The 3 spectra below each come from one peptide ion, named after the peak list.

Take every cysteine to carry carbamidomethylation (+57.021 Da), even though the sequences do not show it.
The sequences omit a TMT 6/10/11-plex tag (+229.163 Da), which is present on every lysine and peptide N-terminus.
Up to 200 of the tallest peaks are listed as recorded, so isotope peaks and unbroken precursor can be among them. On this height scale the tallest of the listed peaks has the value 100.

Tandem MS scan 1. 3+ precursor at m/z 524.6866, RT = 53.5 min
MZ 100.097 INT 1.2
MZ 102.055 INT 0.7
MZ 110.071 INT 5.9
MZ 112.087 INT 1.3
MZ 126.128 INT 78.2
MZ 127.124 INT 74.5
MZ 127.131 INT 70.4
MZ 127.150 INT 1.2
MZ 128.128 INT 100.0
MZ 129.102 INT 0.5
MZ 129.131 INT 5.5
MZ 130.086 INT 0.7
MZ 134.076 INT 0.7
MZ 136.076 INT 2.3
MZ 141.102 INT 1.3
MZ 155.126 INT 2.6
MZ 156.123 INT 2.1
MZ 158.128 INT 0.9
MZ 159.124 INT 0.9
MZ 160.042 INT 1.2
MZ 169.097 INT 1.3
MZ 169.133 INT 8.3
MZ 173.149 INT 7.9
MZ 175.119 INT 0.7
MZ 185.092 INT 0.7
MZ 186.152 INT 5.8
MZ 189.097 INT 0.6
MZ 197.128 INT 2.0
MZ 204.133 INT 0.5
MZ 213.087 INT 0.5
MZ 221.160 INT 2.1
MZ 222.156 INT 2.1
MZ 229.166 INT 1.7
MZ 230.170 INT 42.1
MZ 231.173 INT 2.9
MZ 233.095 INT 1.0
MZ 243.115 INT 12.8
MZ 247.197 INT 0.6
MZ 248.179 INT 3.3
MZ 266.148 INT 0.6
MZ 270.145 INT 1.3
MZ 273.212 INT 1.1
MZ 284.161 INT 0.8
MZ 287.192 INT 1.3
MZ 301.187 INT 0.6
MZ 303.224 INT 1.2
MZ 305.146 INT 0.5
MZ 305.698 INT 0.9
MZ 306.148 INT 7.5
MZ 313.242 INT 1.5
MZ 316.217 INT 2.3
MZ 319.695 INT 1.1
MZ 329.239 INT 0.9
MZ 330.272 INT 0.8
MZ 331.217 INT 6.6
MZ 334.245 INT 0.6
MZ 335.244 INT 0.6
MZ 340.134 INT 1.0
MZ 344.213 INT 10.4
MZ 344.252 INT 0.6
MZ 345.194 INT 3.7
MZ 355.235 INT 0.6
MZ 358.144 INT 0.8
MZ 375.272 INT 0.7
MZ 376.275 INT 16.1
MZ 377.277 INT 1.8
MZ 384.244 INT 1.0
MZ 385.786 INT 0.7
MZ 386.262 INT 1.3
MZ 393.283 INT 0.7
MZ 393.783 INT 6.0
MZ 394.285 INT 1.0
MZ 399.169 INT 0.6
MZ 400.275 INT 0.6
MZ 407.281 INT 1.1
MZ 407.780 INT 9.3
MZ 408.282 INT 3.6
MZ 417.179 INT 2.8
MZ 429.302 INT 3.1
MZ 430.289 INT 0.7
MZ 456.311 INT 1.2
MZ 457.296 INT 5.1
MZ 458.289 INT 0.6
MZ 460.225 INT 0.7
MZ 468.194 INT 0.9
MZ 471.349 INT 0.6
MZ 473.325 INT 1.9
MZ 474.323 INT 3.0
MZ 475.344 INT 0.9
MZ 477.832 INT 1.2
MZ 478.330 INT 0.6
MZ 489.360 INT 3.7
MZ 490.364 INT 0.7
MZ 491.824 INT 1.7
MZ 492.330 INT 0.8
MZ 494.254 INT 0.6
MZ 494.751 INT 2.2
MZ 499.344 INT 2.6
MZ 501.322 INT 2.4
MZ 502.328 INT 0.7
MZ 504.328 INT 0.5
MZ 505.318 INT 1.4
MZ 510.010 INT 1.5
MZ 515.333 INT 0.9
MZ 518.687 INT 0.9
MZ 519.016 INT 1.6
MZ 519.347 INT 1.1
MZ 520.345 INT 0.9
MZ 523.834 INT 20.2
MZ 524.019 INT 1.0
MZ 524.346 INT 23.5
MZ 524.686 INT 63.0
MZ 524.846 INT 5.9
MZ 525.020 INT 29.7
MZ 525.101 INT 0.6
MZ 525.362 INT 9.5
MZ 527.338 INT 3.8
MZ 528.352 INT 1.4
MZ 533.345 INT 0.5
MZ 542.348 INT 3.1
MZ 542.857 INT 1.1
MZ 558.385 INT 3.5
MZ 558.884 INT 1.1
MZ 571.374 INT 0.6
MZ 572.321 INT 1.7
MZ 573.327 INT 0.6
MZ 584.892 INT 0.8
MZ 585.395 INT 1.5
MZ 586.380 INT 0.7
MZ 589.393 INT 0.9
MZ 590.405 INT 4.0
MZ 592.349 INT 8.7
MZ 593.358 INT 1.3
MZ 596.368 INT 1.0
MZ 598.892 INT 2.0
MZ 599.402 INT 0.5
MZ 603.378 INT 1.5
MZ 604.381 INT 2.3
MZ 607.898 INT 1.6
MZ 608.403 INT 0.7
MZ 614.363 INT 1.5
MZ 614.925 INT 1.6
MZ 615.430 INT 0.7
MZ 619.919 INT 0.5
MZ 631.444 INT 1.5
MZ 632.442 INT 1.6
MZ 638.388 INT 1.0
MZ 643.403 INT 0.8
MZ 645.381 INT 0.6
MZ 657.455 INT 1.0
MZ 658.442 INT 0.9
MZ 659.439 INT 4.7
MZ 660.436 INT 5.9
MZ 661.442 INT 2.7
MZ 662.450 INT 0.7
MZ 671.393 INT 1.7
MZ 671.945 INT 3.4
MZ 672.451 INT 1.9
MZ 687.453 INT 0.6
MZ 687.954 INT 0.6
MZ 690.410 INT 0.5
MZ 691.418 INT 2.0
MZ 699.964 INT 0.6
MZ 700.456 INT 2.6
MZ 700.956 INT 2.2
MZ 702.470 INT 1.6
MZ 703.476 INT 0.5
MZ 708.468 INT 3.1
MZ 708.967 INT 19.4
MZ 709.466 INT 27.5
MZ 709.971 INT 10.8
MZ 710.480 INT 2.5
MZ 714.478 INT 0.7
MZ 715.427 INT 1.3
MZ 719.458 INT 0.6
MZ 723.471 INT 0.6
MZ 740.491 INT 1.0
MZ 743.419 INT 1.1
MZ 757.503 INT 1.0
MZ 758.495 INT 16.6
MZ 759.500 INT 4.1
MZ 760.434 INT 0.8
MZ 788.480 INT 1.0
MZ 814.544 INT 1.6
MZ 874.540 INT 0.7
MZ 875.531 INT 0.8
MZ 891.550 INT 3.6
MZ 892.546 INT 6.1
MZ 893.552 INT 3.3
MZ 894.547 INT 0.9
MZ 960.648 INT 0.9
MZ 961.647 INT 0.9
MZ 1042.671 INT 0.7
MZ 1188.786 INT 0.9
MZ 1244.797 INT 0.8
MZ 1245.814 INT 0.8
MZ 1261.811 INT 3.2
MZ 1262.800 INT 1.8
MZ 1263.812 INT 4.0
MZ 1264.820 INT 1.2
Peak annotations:
mz,ion
126.128,tag reporter
127.124,tag reporter
127.131,tag reporter
128.128,tag reporter
129.131,tag reporter
230.170,intact tag
231.173,intact tag 13C
270.145,int(PAT)
287.192,y3-17^2
316.217,a1
344.213,b1
376.275,y1
377.277,y1 13C
407.780,b3^2
408.282,b3^2 13C
429.302,a2
456.311,b4^2
457.296,b2
471.349,y2-18
489.360,y2
490.364,y2 13C
491.824,b5^2
492.330,b5^2 13C
518.687,parent-18^3
519.016,parent-17^3
519.347,parent-17^3 13C
524.686,parent^3
525.020,parent^3 13C
533.345,b6-18^2
542.348,b6^2
558.385,y6^2
558.884,y6^2 13C
590.405,y3
598.892,b7^2
614.925,y7^2
615.430,y7^2 13C
740.491,y5-18
758.495,y5
759.500,y5 13C
814.544,b3
What it could be:
#1 NLKPATIK (prob. 0.99)
Observed mass: 1571.038 Da

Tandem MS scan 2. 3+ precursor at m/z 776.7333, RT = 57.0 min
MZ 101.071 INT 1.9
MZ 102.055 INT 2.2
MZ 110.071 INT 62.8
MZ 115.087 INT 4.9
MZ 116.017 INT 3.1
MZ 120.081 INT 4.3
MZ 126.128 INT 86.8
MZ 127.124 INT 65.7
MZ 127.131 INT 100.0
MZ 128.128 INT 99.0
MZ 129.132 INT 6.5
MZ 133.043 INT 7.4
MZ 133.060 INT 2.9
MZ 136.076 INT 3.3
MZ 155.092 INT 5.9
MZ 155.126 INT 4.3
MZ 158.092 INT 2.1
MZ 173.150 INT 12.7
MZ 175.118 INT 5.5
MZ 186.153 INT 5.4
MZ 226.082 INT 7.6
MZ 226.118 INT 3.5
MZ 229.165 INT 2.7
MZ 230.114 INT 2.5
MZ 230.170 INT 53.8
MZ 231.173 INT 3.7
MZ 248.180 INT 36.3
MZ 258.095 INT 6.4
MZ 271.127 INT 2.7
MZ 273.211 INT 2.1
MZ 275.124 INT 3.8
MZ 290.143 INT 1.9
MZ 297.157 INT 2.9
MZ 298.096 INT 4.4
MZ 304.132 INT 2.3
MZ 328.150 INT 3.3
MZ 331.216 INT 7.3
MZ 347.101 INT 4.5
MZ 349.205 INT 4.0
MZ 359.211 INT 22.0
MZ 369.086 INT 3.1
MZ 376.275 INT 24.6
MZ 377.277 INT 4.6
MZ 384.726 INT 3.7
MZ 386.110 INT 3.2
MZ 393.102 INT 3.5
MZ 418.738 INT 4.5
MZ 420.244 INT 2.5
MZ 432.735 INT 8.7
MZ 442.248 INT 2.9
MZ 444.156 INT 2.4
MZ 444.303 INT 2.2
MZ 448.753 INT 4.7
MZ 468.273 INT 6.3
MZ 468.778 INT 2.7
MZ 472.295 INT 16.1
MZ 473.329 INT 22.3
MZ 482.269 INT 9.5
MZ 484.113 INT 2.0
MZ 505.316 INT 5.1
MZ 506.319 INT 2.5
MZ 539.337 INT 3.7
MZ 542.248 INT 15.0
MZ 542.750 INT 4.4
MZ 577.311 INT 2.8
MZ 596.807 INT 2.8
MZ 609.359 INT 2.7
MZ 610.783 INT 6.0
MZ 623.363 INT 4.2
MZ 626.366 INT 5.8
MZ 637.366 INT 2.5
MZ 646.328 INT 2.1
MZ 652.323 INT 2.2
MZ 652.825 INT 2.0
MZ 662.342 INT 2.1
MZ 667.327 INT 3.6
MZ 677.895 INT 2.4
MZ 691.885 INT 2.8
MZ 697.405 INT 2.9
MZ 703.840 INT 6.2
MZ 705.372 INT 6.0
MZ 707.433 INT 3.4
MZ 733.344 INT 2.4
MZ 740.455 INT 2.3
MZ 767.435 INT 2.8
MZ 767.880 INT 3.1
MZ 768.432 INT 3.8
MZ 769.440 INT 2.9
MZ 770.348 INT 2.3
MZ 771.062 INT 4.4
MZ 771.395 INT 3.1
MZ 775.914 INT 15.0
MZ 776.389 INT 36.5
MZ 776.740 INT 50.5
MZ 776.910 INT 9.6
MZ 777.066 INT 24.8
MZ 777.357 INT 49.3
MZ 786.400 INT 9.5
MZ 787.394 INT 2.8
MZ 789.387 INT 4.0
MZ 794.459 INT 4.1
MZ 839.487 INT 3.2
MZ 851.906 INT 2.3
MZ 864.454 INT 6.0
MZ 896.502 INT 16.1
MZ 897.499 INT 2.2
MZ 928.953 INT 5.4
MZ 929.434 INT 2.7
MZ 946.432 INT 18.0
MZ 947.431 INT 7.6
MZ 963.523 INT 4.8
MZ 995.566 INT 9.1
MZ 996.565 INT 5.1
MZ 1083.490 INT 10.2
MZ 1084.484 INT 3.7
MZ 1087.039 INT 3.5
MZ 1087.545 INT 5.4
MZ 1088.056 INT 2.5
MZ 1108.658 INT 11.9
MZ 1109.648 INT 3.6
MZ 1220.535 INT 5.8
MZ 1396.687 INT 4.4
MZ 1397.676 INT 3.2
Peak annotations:
mz,ion
101.071,imm Q
102.055,imm E
110.071,imm H
126.128,tag reporter
127.124,tag reporter
127.131,tag reporter
128.128,tag reporter
129.132,tag reporter
133.043,imm C(cam)
136.076,imm Y
226.118,int(PQ)
230.170,intact tag
231.173,intact tag 13C
275.124,int(HH)
297.157,int(PQA)
298.096,int(HC)
331.216,a1
359.211,b1
376.275,y1
377.277,y1 13C
444.303,a2
472.295,b2
539.337,y2
542.248,y6^2
542.750,y6^2 13C
610.783,y7^2
623.363,b10^2
626.366,y3
667.327,y8^2
691.885,b11^2
697.405,b4
768.432,b5
769.440,b5 13C
771.062,parent-17^3
771.395,parent-17^3 13C
776.740,parent^3
786.400,y4
839.487,b6
851.906,b13^2
896.502,b7
897.499,b7 13C
928.953,y14^2
946.432,y5
947.431,y5 13C
995.566,b8
996.565,b8 13C
1083.490,y6
1084.484,y6 13C
1108.658,b9
1220.535,y7
What it could be:
#1 ELPQAAGVLHHCCSYK (prob. 0.90)
Observed mass: 2327.178 Da

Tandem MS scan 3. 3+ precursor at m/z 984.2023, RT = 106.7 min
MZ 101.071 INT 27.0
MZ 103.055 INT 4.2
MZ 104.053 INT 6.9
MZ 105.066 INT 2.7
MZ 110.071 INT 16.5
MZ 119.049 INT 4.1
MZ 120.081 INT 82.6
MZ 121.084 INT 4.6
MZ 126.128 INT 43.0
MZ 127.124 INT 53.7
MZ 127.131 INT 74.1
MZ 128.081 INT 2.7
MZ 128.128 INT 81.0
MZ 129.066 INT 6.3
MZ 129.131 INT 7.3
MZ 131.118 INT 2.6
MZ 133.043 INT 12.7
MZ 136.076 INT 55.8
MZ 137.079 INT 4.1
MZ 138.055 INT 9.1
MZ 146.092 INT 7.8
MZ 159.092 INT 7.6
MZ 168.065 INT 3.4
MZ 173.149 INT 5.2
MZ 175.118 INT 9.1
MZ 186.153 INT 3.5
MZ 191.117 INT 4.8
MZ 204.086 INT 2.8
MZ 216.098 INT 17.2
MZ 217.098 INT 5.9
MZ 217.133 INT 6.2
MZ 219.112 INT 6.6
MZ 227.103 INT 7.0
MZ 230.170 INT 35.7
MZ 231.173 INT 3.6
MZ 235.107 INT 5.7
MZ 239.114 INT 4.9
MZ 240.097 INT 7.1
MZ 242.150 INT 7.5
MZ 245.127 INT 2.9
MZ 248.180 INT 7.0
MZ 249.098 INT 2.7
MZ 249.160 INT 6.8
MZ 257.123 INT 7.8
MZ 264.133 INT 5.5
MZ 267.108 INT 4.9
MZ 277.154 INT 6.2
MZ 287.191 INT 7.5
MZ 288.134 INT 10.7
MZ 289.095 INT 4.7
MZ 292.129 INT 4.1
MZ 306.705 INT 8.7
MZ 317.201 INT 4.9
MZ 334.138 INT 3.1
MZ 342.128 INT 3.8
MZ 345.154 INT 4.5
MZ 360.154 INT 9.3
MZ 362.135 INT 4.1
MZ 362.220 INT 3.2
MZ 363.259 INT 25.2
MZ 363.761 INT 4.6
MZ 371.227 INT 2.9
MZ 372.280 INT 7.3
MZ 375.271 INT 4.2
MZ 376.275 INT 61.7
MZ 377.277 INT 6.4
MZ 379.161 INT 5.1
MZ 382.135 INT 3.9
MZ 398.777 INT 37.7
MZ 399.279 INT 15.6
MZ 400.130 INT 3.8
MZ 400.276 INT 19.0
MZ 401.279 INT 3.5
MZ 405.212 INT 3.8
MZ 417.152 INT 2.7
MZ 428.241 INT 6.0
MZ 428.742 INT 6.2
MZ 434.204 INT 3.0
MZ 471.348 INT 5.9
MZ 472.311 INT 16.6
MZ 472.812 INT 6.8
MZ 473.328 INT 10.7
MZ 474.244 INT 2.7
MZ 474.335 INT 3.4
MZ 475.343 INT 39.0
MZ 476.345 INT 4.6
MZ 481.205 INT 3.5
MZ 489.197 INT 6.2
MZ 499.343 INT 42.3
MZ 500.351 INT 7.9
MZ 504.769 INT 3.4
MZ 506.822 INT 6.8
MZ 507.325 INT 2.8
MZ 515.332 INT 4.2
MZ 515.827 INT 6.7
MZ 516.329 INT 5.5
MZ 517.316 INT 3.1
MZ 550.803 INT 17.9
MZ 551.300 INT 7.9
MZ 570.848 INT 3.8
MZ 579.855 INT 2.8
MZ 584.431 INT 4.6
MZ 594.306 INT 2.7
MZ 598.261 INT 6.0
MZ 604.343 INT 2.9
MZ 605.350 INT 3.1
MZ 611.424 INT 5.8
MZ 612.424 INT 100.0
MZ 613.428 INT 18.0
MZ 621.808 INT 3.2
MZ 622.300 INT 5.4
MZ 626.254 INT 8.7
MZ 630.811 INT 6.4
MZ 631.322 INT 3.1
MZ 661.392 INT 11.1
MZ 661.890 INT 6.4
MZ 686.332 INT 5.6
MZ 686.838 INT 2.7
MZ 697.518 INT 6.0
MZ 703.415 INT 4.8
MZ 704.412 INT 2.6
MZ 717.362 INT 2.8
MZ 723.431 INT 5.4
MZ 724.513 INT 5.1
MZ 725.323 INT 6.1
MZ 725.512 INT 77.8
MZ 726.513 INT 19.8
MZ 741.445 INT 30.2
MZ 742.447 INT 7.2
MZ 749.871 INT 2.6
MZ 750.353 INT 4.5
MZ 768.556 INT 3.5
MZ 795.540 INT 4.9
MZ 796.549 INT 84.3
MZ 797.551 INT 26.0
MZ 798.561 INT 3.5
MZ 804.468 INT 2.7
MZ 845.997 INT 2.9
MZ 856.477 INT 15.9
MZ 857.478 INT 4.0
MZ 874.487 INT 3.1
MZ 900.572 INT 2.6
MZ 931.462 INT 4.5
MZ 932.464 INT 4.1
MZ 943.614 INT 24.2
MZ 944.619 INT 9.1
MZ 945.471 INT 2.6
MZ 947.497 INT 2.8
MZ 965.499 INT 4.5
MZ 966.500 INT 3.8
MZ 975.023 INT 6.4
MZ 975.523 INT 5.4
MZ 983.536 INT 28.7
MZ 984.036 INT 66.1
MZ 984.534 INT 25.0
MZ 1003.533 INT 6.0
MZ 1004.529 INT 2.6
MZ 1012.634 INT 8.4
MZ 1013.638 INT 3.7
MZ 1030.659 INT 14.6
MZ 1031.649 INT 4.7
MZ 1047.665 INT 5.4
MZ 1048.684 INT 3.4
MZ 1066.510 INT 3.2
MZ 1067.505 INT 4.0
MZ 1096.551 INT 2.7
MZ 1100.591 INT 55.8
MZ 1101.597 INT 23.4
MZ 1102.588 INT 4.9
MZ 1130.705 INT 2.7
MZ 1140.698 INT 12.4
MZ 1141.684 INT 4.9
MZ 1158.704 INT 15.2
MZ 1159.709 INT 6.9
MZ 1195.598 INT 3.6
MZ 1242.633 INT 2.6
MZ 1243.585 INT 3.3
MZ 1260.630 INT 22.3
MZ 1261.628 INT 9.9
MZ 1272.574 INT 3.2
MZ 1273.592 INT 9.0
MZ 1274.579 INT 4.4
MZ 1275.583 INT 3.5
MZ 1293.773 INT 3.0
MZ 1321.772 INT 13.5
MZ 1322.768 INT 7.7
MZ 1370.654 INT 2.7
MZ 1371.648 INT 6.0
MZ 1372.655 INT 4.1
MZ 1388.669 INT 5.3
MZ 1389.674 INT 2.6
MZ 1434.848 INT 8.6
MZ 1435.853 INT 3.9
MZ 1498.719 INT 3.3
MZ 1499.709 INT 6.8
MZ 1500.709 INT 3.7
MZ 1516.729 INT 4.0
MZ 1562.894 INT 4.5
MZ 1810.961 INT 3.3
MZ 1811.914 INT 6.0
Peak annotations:
mz,ion
101.071,imm Q
110.071,imm H
120.081,imm F
121.084,imm F 13C
126.128,tag reporter
127.124,tag reporter
127.131,tag reporter
128.128,tag reporter
129.131,tag reporter
133.043,imm C(cam)
136.076,imm Y
137.079,imm Y 13C
191.117,int(AF-28)
216.098,int(SQ)
217.098,int(FS-18)
217.133,int(PF-28)
219.112,int(AF)
230.170,intact tag
231.173,intact tag 13C
235.107,int(FS)
239.114,int(EH-28)
242.150,int(LQ)
245.127,int(PF)
249.098,int(EH-18)
249.160,int(YL-28)
257.123,int(QQ)
264.133,int(QY-28)
267.108,int(EH)
277.154,int(YL)
287.191,b1
289.095,int(QC)
292.129,int(QY)
306.705,y3^2
360.154,int(PFD)
362.220,y4-18^2
371.227,y4^2
372.280,a2
376.275,y1
377.277,y1 13C
379.161,int(SQY)
382.135,int(DEH)
400.276,b2
401.279,b2 13C
405.212,int(QYL)
417.152,int(QQC)
428.742,y5^2
434.204,int(AFSQ)
471.348,a3
475.343,y2
476.345,y2 13C
481.205,int(DEHV)
489.197,int(PFDE)
499.343,b3
500.351,b3 13C
550.803,y7^2
551.300,y7^2 13C
584.431,a4
612.424,b4
613.428,b4 13C
621.808,y8-18^2
622.300,y8-17^2
626.254,int(PFDEH)
630.811,y8^2
686.332,y9-17^2
686.838,y9-17^2 13C
697.518,a5
723.431,y4-18
725.323,int(PFDEHV)
725.512,b5
726.513,b5 13C
741.445,y4
742.447,y4 13C
749.871,y10-18^2
750.353,y10-17^2
768.556,a6
796.549,b6
797.551,b6 13C
798.561,b6 13C2
856.477,y5
857.478,y5 13C
943.614,b7
944.619,b7 13C
1003.533,y6
1004.529,y6 13C
1012.634,b8-18
1013.638,b8-18 13C
1030.659,b8
1100.591,y7
1101.597,y7 13C
1130.705,a9
1140.698,b9-18
1141.684,b9-17
1158.704,b9
1159.709,b9 13C
1243.585,y8-17
1260.630,y8
1261.628,y8 13C
1293.773,a10
1321.772,b10
1322.768,b10 13C
1370.654,y9-18
1371.648,y9-17
1372.655,y9-17 13C
1388.669,y9
1389.674,y9 13C
1434.848,b11
1435.853,b11 13C
1498.719,y10-18
1499.709,y10-17
1500.709,y10-17 13C
1516.729,y10
1562.894,b12
What it could be:
#1 GLVLIAFSQYLQQCPFDEHVK (prob. 0.99)
Protein: Albumin (ALB, P02769)
Location: 45-65
Organism: Bos taurus
Observed mass: 2949.585 Da

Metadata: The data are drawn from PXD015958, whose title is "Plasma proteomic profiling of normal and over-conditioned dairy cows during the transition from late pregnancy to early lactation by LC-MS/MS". Species of origin: Bos taurus. Protein digestion was performed with trypsin. Data acquired on Q Exactive Plus.